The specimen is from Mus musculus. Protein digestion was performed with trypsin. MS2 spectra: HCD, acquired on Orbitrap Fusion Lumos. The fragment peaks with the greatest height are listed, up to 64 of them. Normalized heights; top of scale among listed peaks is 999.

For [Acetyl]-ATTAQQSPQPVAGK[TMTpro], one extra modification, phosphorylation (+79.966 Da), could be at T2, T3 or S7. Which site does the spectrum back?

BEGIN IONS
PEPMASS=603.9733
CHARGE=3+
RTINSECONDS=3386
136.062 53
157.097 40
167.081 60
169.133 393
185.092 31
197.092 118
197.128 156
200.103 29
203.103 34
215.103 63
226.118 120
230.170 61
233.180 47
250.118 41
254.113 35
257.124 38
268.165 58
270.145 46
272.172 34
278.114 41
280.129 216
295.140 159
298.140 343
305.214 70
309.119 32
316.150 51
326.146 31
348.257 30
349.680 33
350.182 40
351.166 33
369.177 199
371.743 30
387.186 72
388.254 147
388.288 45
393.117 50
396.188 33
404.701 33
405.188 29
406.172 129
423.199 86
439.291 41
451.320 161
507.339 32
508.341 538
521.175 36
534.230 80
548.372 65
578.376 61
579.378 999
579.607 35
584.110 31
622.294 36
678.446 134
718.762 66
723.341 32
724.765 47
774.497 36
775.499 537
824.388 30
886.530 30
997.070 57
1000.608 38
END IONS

It is S7, and not T3, that fits b3 at 316.150 and b4 at 387.186. b2 at 215.103, b3 at 316.150 and b4 at 387.186 can be explained by S7 but not by T2. Position of the modification: S7. Written out: [Acetyl]-ATTAQQS[Phospho]PQPVAGK[TMTpro].

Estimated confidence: high
Assigned peaks: 451.32 = y1; 508.34 = y2; 579.38 = y3; 678.45 = y4; 775.50 = y5; 388.25 = y5 2+; 1000.61 = y7; 215.10 = b2; 316.15 = b3; 387.19 = b4; 886.53 = y6-NH3; 197.09 = b2-H2O; 298.14 = b3-H2O; 369.18 = b4-H2O; 169.13 = int(PV-CO); 185.09 = int(TT-H2O); 197.13 = int(PV); 200.10 = int(AQ); 203.10 = int(TT); 226.12 = int(PQ); 257.12 = int(QQ); 268.17 = int(PVA); 393.12 = int(QS[Phospho]P); 521.18 = int(QQS[Phospho]P); 305.21 = intact tag